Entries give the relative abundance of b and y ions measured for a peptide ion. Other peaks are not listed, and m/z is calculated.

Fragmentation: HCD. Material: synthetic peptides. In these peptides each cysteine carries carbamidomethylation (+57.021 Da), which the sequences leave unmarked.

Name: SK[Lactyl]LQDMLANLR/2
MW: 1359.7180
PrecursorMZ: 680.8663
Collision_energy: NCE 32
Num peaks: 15
175.119 29 y1
288.155 100 b2
288.203 9 y2
388.186 2 b6^2
401.239 20 b3
402.246 3 y3
473.283 3 y4
480.247 2 b8^2
537.268 1 b9^2
586.367 14 y5
644.325 1 b5
717.408 16 y6
832.435 39 y7
960.493 39 y8
1073.577 41 y9

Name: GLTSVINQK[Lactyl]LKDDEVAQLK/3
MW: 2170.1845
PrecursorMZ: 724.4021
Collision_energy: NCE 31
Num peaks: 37
147.113 46 y1
171.113 100 b2
260.197 39 y2
272.160 43 b3
344.205 18 y6^2
359.193 9 b4
388.255 9 y3
458.261 8 b5
459.293 31 y4
523.280 16 y9^2
558.361 21 y5
571.345 1 b6
579.822 11 y10^2
679.880 9 y11^2
687.404 13 y6
742.901 1 b13^2
743.909 19 y12^2
800.931 69 y13^2
802.430 8 y7
807.423 10 b14^2
813.446 7 b8
856.957 2 b15^2
857.473 100 y14^2
892.475 2 b16^2
907.007 35 y15^2
917.457 39 y8
950.523 63 y16^2
956.505 3 b17^2
1001.047 42 y17^2
1013.563 3 b9
1045.552 21 y9
1126.647 1 b10
1158.636 16 y10
1358.753 4 y11
1486.811 1 y12
1600.854 3 y13
1613.838 1 b14

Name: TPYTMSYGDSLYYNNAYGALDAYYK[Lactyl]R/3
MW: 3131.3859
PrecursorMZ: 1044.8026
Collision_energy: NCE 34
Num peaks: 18
175.119 69 y1
199.108 12 b2
362.171 23 b3
375.235 14 y2
463.219 13 b4
538.298 30 y3
594.259 17 b5
701.362 14 y4
772.399 76 y5
887.426 48 y6
1000.510 31 y7
1016.403 10 b9
1071.547 20 y8
1128.568 100 y9
1216.519 9 b11
1291.632 55 y10
1362.669 17 y11
1590.755 15 y13

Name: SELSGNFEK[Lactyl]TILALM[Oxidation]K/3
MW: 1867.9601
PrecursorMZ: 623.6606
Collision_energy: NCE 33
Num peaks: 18
147.113 32 y1
217.082 86 b2
294.148 45 y2
330.166 20 b3
407.232 35 y3
417.198 6 b4
478.269 54 y4
588.262 9 b6
591.353 100 y5
696.356 5 b12^2
704.438 26 y6
735.331 12 b7
788.417 6 b14^2
805.485 42 y7
864.373 5 b8
1005.601 25 y8
1134.644 5 y9
1165.537 6 b10

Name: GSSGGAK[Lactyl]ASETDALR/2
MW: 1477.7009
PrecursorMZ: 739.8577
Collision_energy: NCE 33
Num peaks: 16
145.061 2 b2
175.119 68 y1
288.203 34 y2
359.240 13 y3
474.267 4 y4
531.775 7 y9^2
575.315 11 y5
617.289 7 b7
704.357 15 y6
791.389 65 y7
862.427 100 y8
1062.543 51 y9
1133.580 14 y10
1190.601 14 y11
1247.623 10 y12
1334.655 3 y13

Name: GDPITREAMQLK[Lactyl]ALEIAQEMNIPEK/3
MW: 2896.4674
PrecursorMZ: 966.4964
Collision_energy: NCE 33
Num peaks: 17
147.113 21 y1
173.056 13 b2
270.108 8 b3
373.208 6 y3
383.193 7 b4
486.292 9 y4
798.924 7 b14^2
863.446 10 b15^2
919.988 11 b16^2
1059.514 10 y9
1207.625 10 y20^2
1263.141 9 b22^2
1412.720 100 b12
1414.725 42 y12
1596.841 83 b14
1725.884 79 b15
1838.968 51 b16

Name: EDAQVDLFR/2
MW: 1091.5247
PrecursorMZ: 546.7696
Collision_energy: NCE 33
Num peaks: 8
175.119 17 y1
245.077 1 b2
322.187 15 y2
424.735 1 y7^2
435.271 37 y3
550.298 100 y4
649.367 94 y5
848.462 2 y7